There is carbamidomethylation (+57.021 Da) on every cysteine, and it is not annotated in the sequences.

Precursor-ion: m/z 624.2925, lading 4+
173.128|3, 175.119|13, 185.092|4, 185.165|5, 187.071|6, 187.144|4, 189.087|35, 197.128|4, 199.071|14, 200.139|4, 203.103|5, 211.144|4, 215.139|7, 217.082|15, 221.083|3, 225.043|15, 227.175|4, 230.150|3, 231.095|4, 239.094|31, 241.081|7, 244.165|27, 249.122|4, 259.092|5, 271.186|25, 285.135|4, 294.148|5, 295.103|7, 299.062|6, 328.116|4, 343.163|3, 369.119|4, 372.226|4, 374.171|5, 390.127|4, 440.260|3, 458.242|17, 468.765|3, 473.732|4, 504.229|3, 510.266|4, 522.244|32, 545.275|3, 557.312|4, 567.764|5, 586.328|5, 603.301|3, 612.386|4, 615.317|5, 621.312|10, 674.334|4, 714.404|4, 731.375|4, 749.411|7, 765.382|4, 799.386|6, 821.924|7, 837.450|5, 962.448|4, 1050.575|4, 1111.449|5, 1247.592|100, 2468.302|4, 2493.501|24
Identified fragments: 294.148 (y_2 +M(ox)K), 522.244 (y_4 +PM), 621.312 (y_5 +V), 749.411 (y_6 +K), 1050.575 (y_9 +TTV), 217.082 (b_2 +DT), 230.150 (y_2-64), 458.242 (y_4-64), 557.312 (y_5-64), 199.071 (b_2-18), 328.116 (b_3-18), 189.087 (a_2), 343.163 (VDQ internal)
Putative peptide: DTEEEDFHVDQVTTVKVPMM(ox)K
Match probability: 80%
Other candidates: DTEEEDFHVDQVTTVKVPM(ox)MK (5%)
Source protein: Alpha-1-antitrypsin (SERPINA1, P01009)
Protein positions: 226-246
Protein's organism: Homo sapiens

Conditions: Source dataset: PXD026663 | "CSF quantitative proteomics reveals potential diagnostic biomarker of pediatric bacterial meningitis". Organism: Homo sapiens. Sample conditions: material: cerebrospinal fluid. Proteins were subjected to digestion with trypsin. The measurements were made on Q Exactive. Multiply charged fragments may be listed at their singly charged m/z, since the data were charge-deconvoluted.